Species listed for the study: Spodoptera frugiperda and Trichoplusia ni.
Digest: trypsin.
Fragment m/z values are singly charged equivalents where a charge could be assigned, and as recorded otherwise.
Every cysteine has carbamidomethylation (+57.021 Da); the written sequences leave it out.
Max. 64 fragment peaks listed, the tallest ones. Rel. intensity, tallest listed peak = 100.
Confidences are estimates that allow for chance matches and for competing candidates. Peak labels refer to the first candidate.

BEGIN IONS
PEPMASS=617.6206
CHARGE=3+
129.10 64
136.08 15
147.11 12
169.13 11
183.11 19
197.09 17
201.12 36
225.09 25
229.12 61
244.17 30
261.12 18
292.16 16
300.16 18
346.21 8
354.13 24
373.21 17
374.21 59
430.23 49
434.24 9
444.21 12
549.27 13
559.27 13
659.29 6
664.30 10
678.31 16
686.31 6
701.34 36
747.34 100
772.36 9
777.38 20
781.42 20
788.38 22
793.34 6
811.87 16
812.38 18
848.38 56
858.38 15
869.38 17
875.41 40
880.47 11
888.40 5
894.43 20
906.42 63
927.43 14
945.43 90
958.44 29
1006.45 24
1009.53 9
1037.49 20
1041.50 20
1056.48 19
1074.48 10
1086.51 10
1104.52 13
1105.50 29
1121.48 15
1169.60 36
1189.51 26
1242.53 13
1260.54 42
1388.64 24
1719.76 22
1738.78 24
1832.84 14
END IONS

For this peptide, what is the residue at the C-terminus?
K (lysine).

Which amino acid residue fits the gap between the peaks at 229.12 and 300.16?
Observed 71.04, residue mass 71.04, matched to alanine (A).

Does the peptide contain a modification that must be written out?
No, none.

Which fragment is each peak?
129.10,y1-H2O
136.08,immonium Y
147.11,y1
201.12,a2
229.12,b2
292.16,internal YK
300.16,b3
373.21,y3
430.23,y4
434.24,internal AYKA
444.21,internal KADE
559.27,y5
686.31,y13-NH3 2+
747.34,y7
777.38,b7
811.87,y15 2+
812.38,y15 2+ isotope
848.38,y8
869.38,y16 2+
888.40,b8-H2O
906.42,b8
927.43,y9-H2O
945.43,y9
1056.48,y10-H2O
1074.48,y10
1086.51,b10-H2O
1104.52,b10
1189.51,y11
1242.53,y12-H2O
1260.54,y12
1388.64,y13
1719.76,y16-H2O

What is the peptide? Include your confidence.
LDAYKADEPTMGEGPEK
Reliability: 0.99

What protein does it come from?
Protein ROP isoform X1 (LOC118262527, A0A2H1WPV4, Spodoptera frugiperda), residues 209 to 225; the same sequence is also encoded elsewhere (other genes: 1).

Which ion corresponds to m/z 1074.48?
m/z 1074.48 represents y10, namely the last 10 residues (EPTMGEGPEK), charge 1+.

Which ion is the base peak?
That's y7 at m/z 747.34, in other words the last 7 residues (MGEGPEK), charge 1+.

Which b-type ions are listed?
b2, b3, b7, b8 and b10.